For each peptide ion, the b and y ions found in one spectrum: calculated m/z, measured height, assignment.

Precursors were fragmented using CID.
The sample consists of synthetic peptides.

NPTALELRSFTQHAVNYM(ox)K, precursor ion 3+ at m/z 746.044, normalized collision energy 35
MZ 212.103 INT 2 "b2",
MZ 229.109 INT 1 "y3^2",
MZ 286.131 INT 1 "y4^2",
MZ 294.148 INT 3 "y2",
MZ 313.151 INT 4 "b3",
MZ 371.184 INT 1 "y6^2",
MZ 384.188 INT 3 "b4",
MZ 439.713 INT 13 "y7^2",
MZ 448.253 INT 1 "b8^2",
MZ 457.212 INT 6 "y3",
MZ 497.272 INT 4 "b5",
MZ 503.742 INT 2 "y8^2",
MZ 554.266 INT 14 "y9^2",
MZ 571.254 INT 15 "y4",
MZ 626.314 INT 9 "b6",
MZ 670.323 INT 100 "y5",
MZ 671.316 INT 24 "y11^2",
MZ 679.857 INT 16 "b12^2",
MZ 741.360 INT 2 "y6",
MZ 749.367 INT 1 "y12^2",
MZ 783.905 INT 33 "b14^2",
MZ 805.909 INT 41 "y13^2",
MZ 833.439 INT 19 "b15^2",
MZ 878.419 INT 23 "y7",
MZ 890.460 INT 18 "b16^2",
MZ 895.500 INT 34 "b8",
MZ 926.972 INT 83 "y15^2",
MZ 971.992 INT 26 "b17^2",
MZ 982.532 INT 7 "b9",
MZ 1006.477 INT 9 "y8",
MZ 1061.541 INT 5 "y18^2",
MZ 1107.525 INT 8 "y9",
MZ 1129.600 INT 7 "b10",
MZ 1230.648 INT 7 "b11",
MZ 1254.594 INT 2 "y10",
MZ 1341.626 INT 3 "y11",
MZ 1358.706 INT 9 "b12",
MZ 1497.727 INT 1 "y12",
MZ 1665.871 INT 1 "b15"

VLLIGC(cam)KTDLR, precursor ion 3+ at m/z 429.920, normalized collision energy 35
MZ 175.119 INT 2 "y1",
MZ 202.119 INT 1 "y3^2",
MZ 213.160 INT 17 "b2",
MZ 252.642 INT 1 "y4^2",
MZ 288.203 INT 5 "y2",
MZ 316.690 INT 2 "y5^2",
MZ 326.244 INT 5 "b3",
MZ 392.741 INT 1 "b7^2",
MZ 396.705 INT 2 "y6^2",
MZ 403.230 INT 1 "y3",
MZ 425.216 INT 1 "y7^2",
MZ 439.328 INT 1 "b4",
MZ 443.265 INT 1 "b8^2",
MZ 496.349 INT 1 "b5",
MZ 504.278 INT 2 "y4",
MZ 538.300 INT 100 "y9^2",
MZ 557.320 INT 1 "b10^2",
MZ 594.842 INT 17 "y10^2",
MZ 632.373 INT 4 "y5",
MZ 656.380 INT 1 "b6",
MZ 784.475 INT 1 "b7",
MZ 792.403 INT 1 "y6",
MZ 849.425 INT 1 "y7",
MZ 1000.550 INT 1 "b9"

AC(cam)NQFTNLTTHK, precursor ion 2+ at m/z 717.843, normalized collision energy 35
MZ 232.075 INT 11 "b2",
MZ 284.172 INT 10 "y2",
MZ 346.118 INT 5 "b3",
MZ 357.201 INT 1 "y6^2",
MZ 385.219 INT 20 "y3",
MZ 474.177 INT 14 "b4",
MZ 481.259 INT 5 "y8^2",
MZ 486.267 INT 46 "y4",
MZ 545.288 INT 3 "y9^2",
MZ 599.351 INT 21 "y5",
MZ 602.309 INT 74 "y10^2",
MZ 621.245 INT 24 "b5",
MZ 644.791 INT 4 "b11^2",
MZ 682.325 INT 28 "y11^2",
MZ 713.394 INT 2 "y6",
MZ 722.293 INT 1 "b6",
MZ 814.442 INT 95 "y7",
MZ 836.336 INT 4 "b7",
MZ 949.420 INT 21 "b8",
MZ 961.510 INT 100 "y8",
MZ 1050.467 INT 10 "b9",
MZ 1089.569 INT 26 "y9",
MZ 1151.515 INT 4 "b10",
MZ 1203.612 INT 47 "y10",
MZ 1288.574 INT 14 "b11"

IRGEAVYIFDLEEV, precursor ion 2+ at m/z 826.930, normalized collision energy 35
MZ 247.129 INT 2 "y2",
MZ 270.192 INT 1 "b2",
MZ 327.214 INT 1 "b3",
MZ 376.171 INT 7 "y3",
MZ 395.216 INT 1 "b7^2",
MZ 451.758 INT 2 "b8^2",
MZ 456.257 INT 7 "b4",
MZ 489.255 INT 5 "y4",
MZ 525.293 INT 1 "b9^2",
MZ 527.294 INT 7 "b5",
MZ 582.806 INT 5 "b10^2",
MZ 604.282 INT 9 "y5",
MZ 626.362 INT 65 "b6",
MZ 639.348 INT 11 "b11^2",
MZ 703.869 INT 28 "b12^2",
MZ 751.351 INT 51 "y6",
MZ 768.391 INT 91 "b13^2",
MZ 770.388 INT 3 "y13^2",
MZ 789.425 INT 41 "b7",
MZ 864.435 INT 17 "y7",
MZ 902.509 INT 100 "b8",
MZ 1027.498 INT 36 "y8",
MZ 1049.578 INT 51 "b9",
MZ 1126.567 INT 2 "y9",
MZ 1164.605 INT 24 "b10",
MZ 1197.604 INT 1 "y10",
MZ 1277.689 INT 35 "b11",
MZ 1326.646 INT 1 "y11",
MZ 1383.668 INT 4 "y12",
MZ 1406.731 INT 39 "b12",
MZ 1535.774 INT 1 "b13"

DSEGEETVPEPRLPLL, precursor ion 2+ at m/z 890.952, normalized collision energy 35
MZ 332.109 INT 1 "b3",
MZ 342.239 INT 7 "y3",
MZ 389.130 INT 1 "b4",
MZ 455.323 INT 1 "y4",
MZ 517.324 INT 1 "y9^2",
MZ 518.173 INT 1 "b5",
MZ 567.848 INT 1 "y10^2",
MZ 611.424 INT 2 "y5",
MZ 632.369 INT 1 "y11^2",
MZ 647.216 INT 4 "b6",
MZ 708.477 INT 22 "y6",
MZ 720.336 INT 4 "b13^2",
MZ 725.401 INT 12 "y13^2",
MZ 748.263 INT 7 "b7",
MZ 768.862 INT 11 "b14^2",
MZ 789.922 INT 5 "y14^2",
MZ 825.404 INT 38 "b15^2",
MZ 833.438 INT 12 "y15^2",
MZ 837.519 INT 7 "y7",
MZ 847.332 INT 47 "b8",
MZ 934.572 INT 100 "y8",
MZ 944.384 INT 2 "b9",
MZ 1033.641 INT 8 "y9",
MZ 1073.427 INT 8 "b10",
MZ 1134.688 INT 4 "y10",
MZ 1170.480 INT 1 "b11",
MZ 1263.731 INT 3 "y11",
MZ 1326.581 INT 1 "b12",
MZ 1392.773 INT 1 "y12",
MZ 1439.665 INT 10 "b13",
MZ 1449.795 INT 1 "y13",
MZ 1536.718 INT 1 "b14",
MZ 1578.837 INT 1 "y14",
MZ 1649.802 INT 1 "b15"

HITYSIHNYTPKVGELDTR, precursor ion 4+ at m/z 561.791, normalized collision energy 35
MZ 175.119 INT 7 "y1",
MZ 251.150 INT 17 "b2",
MZ 252.642 INT 7 "y4^2",
MZ 258.134 INT 9 "b4^2",
MZ 276.167 INT 100 "y2",
MZ 301.650 INT 4 "b5^2",
MZ 306.507 INT 3 "y8^3",
MZ 317.164 INT 2 "y5^2",
MZ 352.198 INT 3 "b3",
MZ 358.192 INT 3 "b6^2",
MZ 372.540 INT 2 "y10^3",
MZ 377.186 INT 2 "b9^3",
MZ 391.194 INT 6 "y3",
MZ 395.209 INT 11 "y7^2",
MZ 426.722 INT 42 "b7^2",
MZ 426.894 INT 42 "y11^3",
MZ 443.219 INT 6 "b11^3",
MZ 459.256 INT 9 "y8^2",
MZ 464.909 INT 9 "y12^3",
MZ 483.743 INT 24 "b8^2",
MZ 504.278 INT 29 "y4",
MZ 507.783 INT 15 "y9^2",
MZ 510.595 INT 35 "y13^3",
MZ 515.261 INT 13 "b4",
MZ 518.940 INT 58 "b13^3",
MZ 537.947 INT 27 "b14^3",
MZ 548.290 INT 72 "y14^3",
MZ 565.275 INT 2 "b9^2",
MZ 577.300 INT 15 "y15^3",
MZ 602.293 INT 13 "b5",
MZ 615.799 INT 30 "b10^2",
MZ 618.656 INT 11 "b16^3",
MZ 631.655 INT 16 "y16^3",
MZ 633.320 INT 29 "y5",
MZ 639.838 INT 12 "y11^2",
MZ 664.325 INT 17 "b11^2",
MZ 690.342 INT 50 "y6",
MZ 690.681 INT 50 "b18^3",
MZ 696.859 INT 73 "y12^2",
MZ 703.032 INT 13 "y18^3",
MZ 715.377 INT 19 "b6",
MZ 728.373 INT 41 "b12^2",
MZ 777.907 INT 9 "b13^2",
MZ 789.410 INT 15 "y7",
MZ 821.931 INT 3 "y14^2",
MZ 852.436 INT 4 "b7",
MZ 865.447 INT 3 "y15^2",
MZ 870.939 INT 3 "b15^2",
MZ 917.505 INT 4 "y8",
MZ 927.481 INT 2 "b16^2",
MZ 946.979 INT 3 "y16^2",
MZ 966.479 INT 2 "b8",
MZ 1014.558 INT 3 "y9",
MZ 1054.045 INT 1 "y18^2",
MZ 1115.605 INT 1 "y10",
MZ 1129.542 INT 2 "b9",
MZ 1230.590 INT 3 "b10",
MZ 1278.669 INT 1 "y11"

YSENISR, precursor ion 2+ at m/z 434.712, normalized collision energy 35
MZ 175.119 INT 6 "y1",
MZ 245.143 INT 1 "y4^2",
MZ 251.103 INT 41 "b2",
MZ 262.151 INT 40 "y2",
MZ 309.664 INT 1 "y5^2",
MZ 353.180 INT 1 "y6^2",
MZ 375.235 INT 13 "y3",
MZ 380.145 INT 4 "b3",
MZ 489.278 INT 33 "y4",
MZ 494.188 INT 5 "b4",
MZ 607.272 INT 9 "b5",
MZ 618.321 INT 100 "y5",
MZ 694.304 INT 2 "b6",
MZ 705.353 INT 41 "y6"

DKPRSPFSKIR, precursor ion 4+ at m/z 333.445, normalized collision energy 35
MZ 139.438 INT 1 "y3^3",
MZ 144.605 INT 1 "y2^2",
MZ 166.433 INT 1 "b4^3",
MZ 168.448 INT 1 "y4^3",
MZ 171.095 INT 1 "b3^2",
MZ 175.119 INT 4 "y1",
MZ 195.443 INT 1 "b5^3",
MZ 217.471 INT 1 "y5^3",
MZ 244.129 INT 1 "b2",
MZ 249.145 INT 1 "b4^2",
MZ 249.822 INT 1 "y6^3",
MZ 252.169 INT 3 "y4^2",
MZ 276.817 INT 1 "b7^3",
MZ 278.833 INT 1 "y7^3",
MZ 288.203 INT 15 "y2",
MZ 292.661 INT 1 "b5^2",
MZ 305.828 INT 1 "b8^3",
MZ 330.866 INT 1 "y8^3",
MZ 341.182 INT 2 "b3",
MZ 341.188 INT 2 "b6^2",
MZ 348.526 INT 1 "b9^3",
MZ 363.217 INT 100 "y9^3",
MZ 374.229 INT 3 "y6^2",
MZ 386.221 INT 1 "b10^3",
MZ 405.916 INT 4 "y10^3",
MZ 414.722 INT 6 "b7^2",
MZ 416.298 INT 4 "y3",
MZ 417.745 INT 2 "y7^2",
MZ 458.238 INT 2 "b8^2",
MZ 495.796 INT 1 "y8^2",
MZ 497.283 INT 1 "b4",
MZ 503.330 INT 4 "y4",
MZ 522.285 INT 2 "b9^2",
MZ 544.322 INT 1 "y9^2",
MZ 584.315 INT 1 "b5",
MZ 650.398 INT 1 "y5",
MZ 681.368 INT 1 "b6",
MZ 828.436 INT 1 "b7",
MZ 834.483 INT 1 "y7",
MZ 915.468 INT 1 "b8"

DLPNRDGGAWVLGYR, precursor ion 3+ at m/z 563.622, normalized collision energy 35
MZ 175.119 INT 1 "y1",
MZ 229.118 INT 8 "b2",
MZ 254.648 INT 1 "y4^2",
MZ 298.661 INT 1 "b5^2",
MZ 304.182 INT 3 "y5^2",
MZ 338.182 INT 6 "y2",
MZ 395.204 INT 59 "y3",
MZ 397.221 INT 17 "y6^2",
MZ 432.740 INT 1 "y7^2",
MZ 440.214 INT 1 "b4",
MZ 448.715 INT 13 "b9^2",
MZ 508.288 INT 51 "y4",
MZ 541.754 INT 42 "b10^2",
MZ 547.275 INT 3 "y10^2",
MZ 591.289 INT 60 "b11^2",
MZ 607.356 INT 29 "y5",
MZ 625.325 INT 1 "y11^2",
MZ 647.831 INT 78 "b12^2",
MZ 676.341 INT 9 "b13^2",
MZ 682.347 INT 2 "y12^2",
MZ 711.342 INT 1 "b6",
MZ 730.873 INT 100 "y13^2",
MZ 757.873 INT 2 "b14^2",
MZ 768.363 INT 1 "b7",
MZ 787.415 INT 1 "y14^2",
MZ 793.436 INT 12 "y6",
MZ 825.385 INT 2 "b8",
MZ 864.473 INT 1 "y7",
MZ 896.422 INT 10 "b9",
MZ 978.516 INT 1 "y9",
MZ 1082.501 INT 4 "b10",
MZ 1181.570 INT 1 "b11"

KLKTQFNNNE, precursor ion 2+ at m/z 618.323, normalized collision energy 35
MZ 242.186 INT 33 "b2",
MZ 262.103 INT 34 "y2",
MZ 300.197 INT 1 "b5^2",
MZ 370.281 INT 48 "b3",
MZ 376.146 INT 18 "y3",
MZ 430.753 INT 7 "b7^2",
MZ 471.329 INT 24 "b4",
MZ 487.775 INT 36 "b8^2",
MZ 490.189 INT 29 "y4",
MZ 544.796 INT 100 "b9^2",
MZ 554.275 INT 27 "y9^2",
MZ 599.388 INT 44 "b5",
MZ 637.258 INT 32 "y5",
MZ 746.456 INT 70 "b6",
MZ 765.316 INT 17 "y6",
MZ 860.499 INT 63 "b7",
MZ 866.364 INT 53 "y7",
MZ 974.542 INT 58 "b8",
MZ 994.459 INT 61 "y8",
MZ 1088.585 INT 7 "b9",
MZ 1107.543 INT 61 "y9"

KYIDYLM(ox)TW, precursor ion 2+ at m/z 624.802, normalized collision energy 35
MZ 205.097 INT 30 "y1",
MZ 292.166 INT 5 "b2",
MZ 306.145 INT 71 "y2",
MZ 342.174 INT 1 "b5^2",
MZ 405.250 INT 60 "b3",
MZ 453.180 INT 67 "y3",
MZ 472.233 INT 5 "b7^2",
MZ 520.277 INT 41 "b4",
MZ 522.757 INT 21 "b8^2",
MZ 566.264 INT 70 "y4",
MZ 683.340 INT 94 "b5",
MZ 729.328 INT 24 "y5",
MZ 796.424 INT 88 "b6",
MZ 844.355 INT 47 "y6",
MZ 943.459 INT 98 "b7",
MZ 957.439 INT 8 "y7",
MZ 1044.507 INT 100 "b8",
MZ 1120.502 INT 1 "y8"